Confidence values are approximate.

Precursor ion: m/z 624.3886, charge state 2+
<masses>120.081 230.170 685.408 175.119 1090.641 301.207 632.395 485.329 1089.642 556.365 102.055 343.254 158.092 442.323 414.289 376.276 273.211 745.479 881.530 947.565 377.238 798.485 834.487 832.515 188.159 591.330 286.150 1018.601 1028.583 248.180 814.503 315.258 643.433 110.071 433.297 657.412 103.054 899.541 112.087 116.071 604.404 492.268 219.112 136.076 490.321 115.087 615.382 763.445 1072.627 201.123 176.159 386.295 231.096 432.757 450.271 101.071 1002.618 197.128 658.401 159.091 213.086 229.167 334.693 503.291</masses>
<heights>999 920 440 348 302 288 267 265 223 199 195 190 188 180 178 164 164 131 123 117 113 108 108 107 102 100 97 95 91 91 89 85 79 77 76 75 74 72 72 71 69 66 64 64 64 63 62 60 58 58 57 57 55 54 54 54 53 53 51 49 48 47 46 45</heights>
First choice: (tmt)-ALAFLSLGAR 0.99
Modifications: a TMT 6/10/11-plex tag on the N-terminus; Chemical formula: C55[13C]4H99N14[15N]O14; Precursor mass error: +2.1 ppm; Bond coverage: 8 of 9; Precursor neutral mass: 1246.763 Da; Residues whose order the peaks leave open: L7-G8
Interpreted peaks:
R-NH3 immonium: 112.087
F immonium: 120.081
y1-NH3: 158.092
y1: 175.119
int LS: 201.123
int AF: 219.112
tag ion: 230.170
a1: 273.211
y3-NH3: 286.150
b1: 301.207
a2: 386.295
b2: 414.289
b3: 485.329
y5: 503.291
a4: 604.404
prec-H2O^2+: 615.382
b4: 632.395
b5: 745.479
y7: 763.445
b6-H2O: 814.503
b6: 832.515
y8: 834.487
y9: 947.565
b8: 1002.618

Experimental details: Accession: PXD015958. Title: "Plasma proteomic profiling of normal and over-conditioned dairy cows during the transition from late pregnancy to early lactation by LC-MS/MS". The sample was obtained from Bos taurus. The study asks how the plasma proteome of dairy cows changes during the transition from late pregnancy to early lactation, and whether it differs between over-conditioned (high body condition score) and normal cows. Plasma from 5 cows per group at days -49, +7 and +21 relative to calving was measured by TMT 10plex quantitative proteomics, with a pooled internal standard in each plex. Recorded for this sample: strain: Holstein; material: blood plasma. Peptides were produced with trypsin as the protease. Acquisition instrument: Q Exactive Plus.